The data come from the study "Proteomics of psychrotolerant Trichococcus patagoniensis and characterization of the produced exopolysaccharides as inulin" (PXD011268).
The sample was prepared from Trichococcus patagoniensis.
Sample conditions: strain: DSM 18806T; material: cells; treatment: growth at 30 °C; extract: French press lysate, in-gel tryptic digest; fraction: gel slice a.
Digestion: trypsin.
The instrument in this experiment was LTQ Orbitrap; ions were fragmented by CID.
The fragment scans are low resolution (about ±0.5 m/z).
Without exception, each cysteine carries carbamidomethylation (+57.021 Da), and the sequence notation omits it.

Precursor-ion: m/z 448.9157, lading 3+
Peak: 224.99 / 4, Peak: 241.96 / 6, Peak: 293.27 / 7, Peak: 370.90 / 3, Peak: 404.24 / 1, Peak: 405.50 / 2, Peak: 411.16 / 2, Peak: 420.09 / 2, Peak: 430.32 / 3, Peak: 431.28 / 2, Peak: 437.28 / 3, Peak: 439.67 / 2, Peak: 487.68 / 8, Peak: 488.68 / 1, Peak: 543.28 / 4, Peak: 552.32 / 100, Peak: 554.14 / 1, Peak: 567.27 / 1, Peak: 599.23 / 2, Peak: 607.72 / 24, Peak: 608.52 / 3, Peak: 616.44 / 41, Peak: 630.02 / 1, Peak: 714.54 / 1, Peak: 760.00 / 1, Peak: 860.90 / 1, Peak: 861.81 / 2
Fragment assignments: 552.32 -> y9++; 616.44 -> y10++; 607.72 -> y10-NH3++ or y10-H2O++; 487.68 -> y8++; 293.27 -> y5++; 241.96 -> b2; 224.99 -> b2-NH3; 543.28 -> y9-H2O++; 370.90 -> b3
Likeliest peptide: IQEIFEARNPK, probability 99%
Mods: none
Calculated monoisotopic mass: 1343.7197 Da
Precursor mass error: +4.1 ppm
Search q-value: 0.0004
Protein's organism: Trichococcus patagoniensis
Observed mass: 1343.725 Da
Order not shown by the fragments: I4-E6, A7-K11